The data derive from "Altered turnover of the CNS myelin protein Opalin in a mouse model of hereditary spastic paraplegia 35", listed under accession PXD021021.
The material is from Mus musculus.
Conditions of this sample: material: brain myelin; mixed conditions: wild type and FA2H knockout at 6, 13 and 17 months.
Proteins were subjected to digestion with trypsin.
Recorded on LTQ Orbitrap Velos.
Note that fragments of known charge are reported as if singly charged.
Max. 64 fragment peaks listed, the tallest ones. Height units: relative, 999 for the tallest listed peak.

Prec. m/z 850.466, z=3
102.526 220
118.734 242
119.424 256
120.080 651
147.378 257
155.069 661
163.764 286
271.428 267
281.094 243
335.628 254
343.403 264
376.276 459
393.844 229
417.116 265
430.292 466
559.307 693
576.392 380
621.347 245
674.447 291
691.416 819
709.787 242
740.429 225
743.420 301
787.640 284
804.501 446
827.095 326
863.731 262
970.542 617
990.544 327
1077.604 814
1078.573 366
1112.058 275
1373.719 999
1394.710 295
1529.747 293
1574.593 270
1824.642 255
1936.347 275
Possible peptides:
1. (tmt)-TVPTDINFANAVSDALDSLK(tmt) (confidence 90%)
PTMs: a TMT 6/10/11-plex tag on the N-terminus and a TMT 6/10/11-plex tag on K20 | Formula: C107[13C]8H187N25[15N]2O37 | Backbone bonds with an ion: 9 of 19 | Species: Mus musculus | Neutral mass: 2548.376 Da | Residues the ladder does not order: T1-V2, P3-D5, I6-N7, F8-A11, S13-A15, S18-L19
Peaks accounted for:
376.28  y1
576.39  y3
691.42  y4
804.50  y5
1077.60  y8
430.29  b2
743.42  b5
970.54  b7
1373.72  b11
120.08  imm F